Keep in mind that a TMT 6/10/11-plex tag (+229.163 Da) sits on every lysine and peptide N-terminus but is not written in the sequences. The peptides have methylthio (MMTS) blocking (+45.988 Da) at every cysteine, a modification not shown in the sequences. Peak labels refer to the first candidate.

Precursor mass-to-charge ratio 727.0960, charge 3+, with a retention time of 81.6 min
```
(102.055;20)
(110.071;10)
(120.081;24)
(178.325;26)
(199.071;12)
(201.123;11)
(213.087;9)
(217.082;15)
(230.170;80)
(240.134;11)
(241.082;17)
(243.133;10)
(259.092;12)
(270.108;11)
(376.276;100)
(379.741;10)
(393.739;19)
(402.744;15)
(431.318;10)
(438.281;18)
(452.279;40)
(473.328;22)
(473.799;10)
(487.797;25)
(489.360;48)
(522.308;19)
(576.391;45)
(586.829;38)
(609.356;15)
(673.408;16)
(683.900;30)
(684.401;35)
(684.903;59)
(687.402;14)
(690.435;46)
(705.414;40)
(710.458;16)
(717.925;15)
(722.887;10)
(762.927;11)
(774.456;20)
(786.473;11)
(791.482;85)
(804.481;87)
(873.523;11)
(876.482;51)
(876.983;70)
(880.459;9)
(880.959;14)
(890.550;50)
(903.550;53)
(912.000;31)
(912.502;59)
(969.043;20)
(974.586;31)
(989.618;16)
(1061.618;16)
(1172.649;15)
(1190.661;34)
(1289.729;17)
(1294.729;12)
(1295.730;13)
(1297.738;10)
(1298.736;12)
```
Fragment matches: 376.28 (y1); 489.36 (y2); 576.39 (y3); 690.44 (y4); 791.48 (y5); 890.55 (y6); 989.62 (y7); 705.41 (b4); 804.48 (b5); 903.55 (b6); 974.59 (b7); 1061.62 (b8); 1190.66 (b9); 1289.73 (b10); 673.41 (y4-NH3); 774.46 (y5-NH3); 873.52 (y6-NH3); 687.40 (b4-H2O); 786.47 (b5-H2O); 1172.65 (b9-H2O); 199.07 (internal SE-H2O); 201.12 (internal TV); 217.08 (internal SE); 102.06 (immonium E); 230.17 (cleaved tag)
Possible identities:
- LAW[Trp->Kynurenin]TVVASEVVTNSLK (confidence 85%)
- none of these (confidence 15%)
Modified residues: oxidation to kynurenine on W3 | Calculated monoisotopic mass: 2178.2666 Da | Cleavages seen: 12 of 15 | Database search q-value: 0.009 | Protein match: Titin (Ttn, A2ASS6) | Residues: 25553-25568 | Taxon: Mus musculus | Neutral mass: 2178.266 Da | Order not shown by the fragments: L1-T4

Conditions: The sample material stems from Mus musculus. The protease here was trypsin. These spectra were measured on Orbitrap Fusion Lumos.